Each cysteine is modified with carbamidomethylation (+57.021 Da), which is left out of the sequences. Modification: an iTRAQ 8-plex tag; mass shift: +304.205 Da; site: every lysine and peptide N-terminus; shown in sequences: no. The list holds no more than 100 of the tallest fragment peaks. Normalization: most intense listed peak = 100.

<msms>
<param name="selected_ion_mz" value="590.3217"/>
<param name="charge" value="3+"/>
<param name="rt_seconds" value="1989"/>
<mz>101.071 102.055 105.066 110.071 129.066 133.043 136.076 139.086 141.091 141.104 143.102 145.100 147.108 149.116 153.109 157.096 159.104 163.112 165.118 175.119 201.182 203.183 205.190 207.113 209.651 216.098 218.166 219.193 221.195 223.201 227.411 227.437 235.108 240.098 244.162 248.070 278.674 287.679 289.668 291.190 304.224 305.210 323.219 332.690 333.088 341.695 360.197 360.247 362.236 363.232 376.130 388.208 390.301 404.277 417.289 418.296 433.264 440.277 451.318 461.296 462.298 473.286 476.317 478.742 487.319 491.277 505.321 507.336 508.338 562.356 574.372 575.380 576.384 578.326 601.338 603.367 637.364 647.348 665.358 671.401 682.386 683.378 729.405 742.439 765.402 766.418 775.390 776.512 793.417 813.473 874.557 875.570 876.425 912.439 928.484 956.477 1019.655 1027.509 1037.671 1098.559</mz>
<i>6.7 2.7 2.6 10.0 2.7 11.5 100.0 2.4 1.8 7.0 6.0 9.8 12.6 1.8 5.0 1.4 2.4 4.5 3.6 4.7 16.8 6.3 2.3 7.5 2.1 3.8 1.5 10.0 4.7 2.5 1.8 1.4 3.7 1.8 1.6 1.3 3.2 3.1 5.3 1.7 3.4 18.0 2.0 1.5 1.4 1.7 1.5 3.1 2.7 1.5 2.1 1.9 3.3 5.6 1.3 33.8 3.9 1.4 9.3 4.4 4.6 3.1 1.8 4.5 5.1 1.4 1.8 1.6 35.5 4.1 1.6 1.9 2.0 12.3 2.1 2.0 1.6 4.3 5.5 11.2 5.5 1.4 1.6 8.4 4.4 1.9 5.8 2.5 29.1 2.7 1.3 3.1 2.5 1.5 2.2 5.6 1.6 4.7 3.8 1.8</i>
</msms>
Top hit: ICSQYAAYGK
Confidence: 0.99
PTMs: only the fixed ones | Elemental formula: C65[13C]14H125N19[15N]2O22S | Monoisotopic mass: 1767.9439 Da | Precursor error: -0.4 ppm | Explained intensity: 56% | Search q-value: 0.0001
Peak assignments:
Y immonium	136.076
y2	508.338
b1	418.296
b4	793.417
cleaved tag	305.210
b2	578.326
C(cam) immonium	133.043
y3	671.401
y1	451.318
y4	742.439
int YA-CO	207.113
Q immonium	101.071
b5	956.477
b3	665.358
b6	1027.509
b3-H2O	647.348
int SQ	216.098
int YA	235.108
a1	390.301
y5	813.473
a5	928.484
int CSQ	376.130
b7	1098.559
a3	637.364
int CS	248.070

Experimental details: The sample was sourced from Capra hircus. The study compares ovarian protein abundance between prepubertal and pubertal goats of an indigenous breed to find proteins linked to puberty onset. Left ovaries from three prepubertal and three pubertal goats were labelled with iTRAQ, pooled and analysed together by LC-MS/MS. Recorded for this sample: strain: Anhui white goat; material: ovary; itraq mix: prepubertal and pubertal ovaries. The digestion used trypsin. Run on Q Exactive HF.